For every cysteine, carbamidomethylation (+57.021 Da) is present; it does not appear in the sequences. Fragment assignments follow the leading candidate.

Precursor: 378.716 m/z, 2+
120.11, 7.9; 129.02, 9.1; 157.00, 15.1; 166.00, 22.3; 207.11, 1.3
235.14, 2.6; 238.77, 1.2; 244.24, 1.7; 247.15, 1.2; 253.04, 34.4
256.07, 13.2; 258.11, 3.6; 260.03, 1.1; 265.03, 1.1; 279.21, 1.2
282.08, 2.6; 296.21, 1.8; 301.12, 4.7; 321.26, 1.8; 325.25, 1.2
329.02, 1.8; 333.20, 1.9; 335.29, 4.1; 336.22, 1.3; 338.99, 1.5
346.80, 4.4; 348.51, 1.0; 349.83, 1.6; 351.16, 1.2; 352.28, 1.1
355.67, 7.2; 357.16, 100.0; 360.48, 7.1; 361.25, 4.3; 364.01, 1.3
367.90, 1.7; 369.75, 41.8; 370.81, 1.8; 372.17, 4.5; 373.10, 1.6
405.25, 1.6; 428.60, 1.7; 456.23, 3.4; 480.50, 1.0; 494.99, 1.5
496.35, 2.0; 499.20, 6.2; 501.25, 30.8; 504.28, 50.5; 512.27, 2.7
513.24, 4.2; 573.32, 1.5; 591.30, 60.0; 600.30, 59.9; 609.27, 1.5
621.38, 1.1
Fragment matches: 129.02 a1 or y1-18, 157.00 b1, 256.07 b2, 301.12 y3, 357.16 a3, 369.75 parent-18(2+), 372.17 y4, 373.10 y4 13C, 456.23 b4, 501.25 y5, 513.24 b5, 600.30 y6
Matches:
1) [Carbamyl]-LVEAGPK (confidence 85%)
Modifications: carbamylation on the N-terminus; Elemental formula: C33H57N9O11; Theoretical neutral mass: 755.4178 Da; Intensity explained: 52%; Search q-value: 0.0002; Source protein: NADH dehydrogenase-like protein YjlD (yjlD, P80861); Protein's organism: Bacillus subtilis; Observed mass: 755.417 Da; Residues the ladder does not order: P6-K7

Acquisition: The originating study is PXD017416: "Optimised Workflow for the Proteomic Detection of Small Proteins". Derived from Bacillus subtilis subsp. subtilis str. 168. Peptides were produced with trypsin as the protease. Fragmentation: CID. MS2 resolution: low (0.5 m/z tolerance).